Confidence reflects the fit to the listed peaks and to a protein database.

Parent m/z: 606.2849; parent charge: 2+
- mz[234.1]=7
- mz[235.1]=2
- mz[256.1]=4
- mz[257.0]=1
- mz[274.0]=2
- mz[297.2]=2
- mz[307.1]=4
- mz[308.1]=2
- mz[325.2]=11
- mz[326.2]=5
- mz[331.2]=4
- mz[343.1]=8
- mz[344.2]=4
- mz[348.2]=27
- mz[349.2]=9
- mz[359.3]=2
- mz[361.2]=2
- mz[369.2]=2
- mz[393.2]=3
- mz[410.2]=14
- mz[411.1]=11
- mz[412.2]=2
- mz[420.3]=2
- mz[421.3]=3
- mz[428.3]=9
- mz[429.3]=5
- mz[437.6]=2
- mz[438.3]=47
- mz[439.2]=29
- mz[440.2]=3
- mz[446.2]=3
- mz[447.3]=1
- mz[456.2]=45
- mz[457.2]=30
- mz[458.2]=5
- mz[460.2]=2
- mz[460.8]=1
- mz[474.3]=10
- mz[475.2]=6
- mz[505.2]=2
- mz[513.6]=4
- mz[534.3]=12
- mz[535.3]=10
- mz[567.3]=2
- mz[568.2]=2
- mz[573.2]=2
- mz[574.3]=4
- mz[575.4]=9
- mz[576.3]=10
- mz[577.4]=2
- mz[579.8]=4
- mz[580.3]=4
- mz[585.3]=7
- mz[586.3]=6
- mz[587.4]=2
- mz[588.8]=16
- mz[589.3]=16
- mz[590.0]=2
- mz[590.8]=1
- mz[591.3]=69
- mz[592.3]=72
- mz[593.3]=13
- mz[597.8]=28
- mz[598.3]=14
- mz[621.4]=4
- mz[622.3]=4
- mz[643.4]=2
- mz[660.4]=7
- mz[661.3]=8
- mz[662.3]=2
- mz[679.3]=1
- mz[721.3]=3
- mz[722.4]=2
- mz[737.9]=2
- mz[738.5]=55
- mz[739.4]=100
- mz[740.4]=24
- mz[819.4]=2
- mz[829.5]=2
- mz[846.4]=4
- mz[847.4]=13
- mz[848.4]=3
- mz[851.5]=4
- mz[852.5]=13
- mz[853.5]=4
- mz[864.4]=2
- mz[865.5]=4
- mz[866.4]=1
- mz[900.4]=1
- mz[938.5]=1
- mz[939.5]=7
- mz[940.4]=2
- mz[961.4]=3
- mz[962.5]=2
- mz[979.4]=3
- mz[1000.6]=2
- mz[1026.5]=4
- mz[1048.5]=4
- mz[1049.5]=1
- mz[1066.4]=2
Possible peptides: {"EGSSLFGWNSK": "high, 99%"}
Mods: none; Chemical formula: C54H78N14O18; Calculated mass: 1210.5619 Da; Precursor error: -5.4 ppm; Intensity explained: 29%; Bond coverage: 6 of 10; Species: Prymnesium parvum; Order taken from the database: E1-S4, S10-K11
Explained peaks: [(234.1, "y2 +SK"), (348.2, "y3 +N"), (534.3, "y4 +W"), (591.3, "y5 +G"), (738.5, "y6 +F"), (851.5, "y7 +L"), (474.3, "b5"), (621.4, "b6 +F"), (331.2, "y3-NH3"), (574.3, "y5-NH3"), (721.3, "y6-NH3"), (256.1, "b3-H2O"), (343.1, "b4-H2O"), (456.2, "b5-H2O"), (660.4, "b7-H2O"), (846.4, "b8-H2O"), (961.4, "b9-NH3"), (1048.5, "b10-NH3"), (962.5, "b9-NH3 iso1"), (1049.5, "b10-NH3 iso1")]

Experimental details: The sample was sourced from Prymnesium parvum. Recorded for this sample: strain: 12B1; material: lyophilized cell pellet; extract: tryptic peptides (urea/SDS lysate). The peptides result from digestion with trypsin. The fragmentation method was CID, and the measurements were made on Orbitrap Fusion. MS2 resolution: low (0.5 m/z tolerance).